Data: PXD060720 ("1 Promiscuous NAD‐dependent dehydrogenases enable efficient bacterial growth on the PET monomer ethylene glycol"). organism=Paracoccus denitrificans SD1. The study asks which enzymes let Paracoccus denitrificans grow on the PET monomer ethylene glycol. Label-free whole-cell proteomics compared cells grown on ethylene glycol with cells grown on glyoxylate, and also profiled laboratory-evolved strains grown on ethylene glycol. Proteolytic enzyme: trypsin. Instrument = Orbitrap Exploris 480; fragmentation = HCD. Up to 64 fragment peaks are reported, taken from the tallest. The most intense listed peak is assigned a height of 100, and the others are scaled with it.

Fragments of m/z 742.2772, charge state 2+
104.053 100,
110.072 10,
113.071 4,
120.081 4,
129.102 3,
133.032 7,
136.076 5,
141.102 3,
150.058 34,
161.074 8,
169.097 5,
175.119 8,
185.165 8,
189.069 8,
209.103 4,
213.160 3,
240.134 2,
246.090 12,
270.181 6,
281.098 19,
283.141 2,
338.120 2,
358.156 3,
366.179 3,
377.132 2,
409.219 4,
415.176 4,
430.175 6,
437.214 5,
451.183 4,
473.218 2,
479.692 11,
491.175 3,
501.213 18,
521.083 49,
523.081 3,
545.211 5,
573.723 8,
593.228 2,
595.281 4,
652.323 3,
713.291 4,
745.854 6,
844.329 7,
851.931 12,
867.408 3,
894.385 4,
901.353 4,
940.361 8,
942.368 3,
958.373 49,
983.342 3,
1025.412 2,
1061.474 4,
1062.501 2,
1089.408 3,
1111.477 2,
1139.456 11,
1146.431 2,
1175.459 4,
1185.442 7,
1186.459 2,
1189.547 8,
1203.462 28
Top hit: APAGGM[+15.9949]PDMGGMGGMM (95%)
Monoisotopic mass: 1482.5434 Da | Precursor mass error: -2.4 ppm | Intensity explained: 63% | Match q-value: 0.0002 | Source protein: Chaperonin GroEL (groEL1, A1B877) | Residues: 530-545 | Order taken from the database: A1-P2, G4-M6, P7-D8
Assigned peaks: 150.058 is y1, 281.098 is y2, 338.120 is y3, 983.342 is y10, 169.097 is b2, 240.134 is b3, 501.213 is b6, 713.291 is b8, 844.329 is b9, 901.353 is b10, 958.373 is b11, 1089.408 is b12, 1146.431 is b13, 1203.462 is b14, 377.132 is y4-H2O, 437.214 is b6-CH4SO, 940.361 is b11-H2O, 1025.412 is b12-CH4SO, 1139.456 is b14-CH4SO, 1185.442 is b14-H2O, 141.102 is a2, 473.218 is a6, 1175.459 is a14, 161.074 is int(MG-CO), 189.069 is int(MG), 246.090 is int(MGG), 283.141 is int(PAGG), 430.175 is int(PAGGM[+15.9949]), 104.053 is imm. M